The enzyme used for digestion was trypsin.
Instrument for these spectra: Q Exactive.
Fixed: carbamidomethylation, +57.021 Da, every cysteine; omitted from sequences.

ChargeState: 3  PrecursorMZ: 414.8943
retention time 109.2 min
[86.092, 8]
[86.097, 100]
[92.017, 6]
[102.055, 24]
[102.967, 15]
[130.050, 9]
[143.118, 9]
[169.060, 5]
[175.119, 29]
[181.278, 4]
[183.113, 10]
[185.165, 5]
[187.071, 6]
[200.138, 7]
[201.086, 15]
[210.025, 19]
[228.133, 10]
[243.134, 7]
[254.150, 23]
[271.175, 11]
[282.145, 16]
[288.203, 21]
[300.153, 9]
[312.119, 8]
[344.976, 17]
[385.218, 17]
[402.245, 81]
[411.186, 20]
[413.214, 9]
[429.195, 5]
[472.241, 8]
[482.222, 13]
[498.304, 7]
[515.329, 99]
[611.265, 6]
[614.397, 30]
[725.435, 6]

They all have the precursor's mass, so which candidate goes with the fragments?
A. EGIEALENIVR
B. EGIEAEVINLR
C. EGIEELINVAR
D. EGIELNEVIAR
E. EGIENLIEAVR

Answer: B

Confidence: confident
Labelled peaks:
86.097  immonium L/I
102.055  a1
169.060  b2-H2O
175.119  y1
187.071  b2
200.138  internal-IN-CO
201.086  internal-EA
228.133  internal-IN
243.134  internal-IE
271.175  y2-NH3
282.145  b3-H2O
288.203  y2
300.153  b3
385.218  y3-NH3
402.245  y3
411.186  b4-H2O
429.195  b4
482.222  b5-H2O
498.304  y4-NH3
515.329  y4
611.265  b6-H2O
614.397  y5
725.435  y6-H2O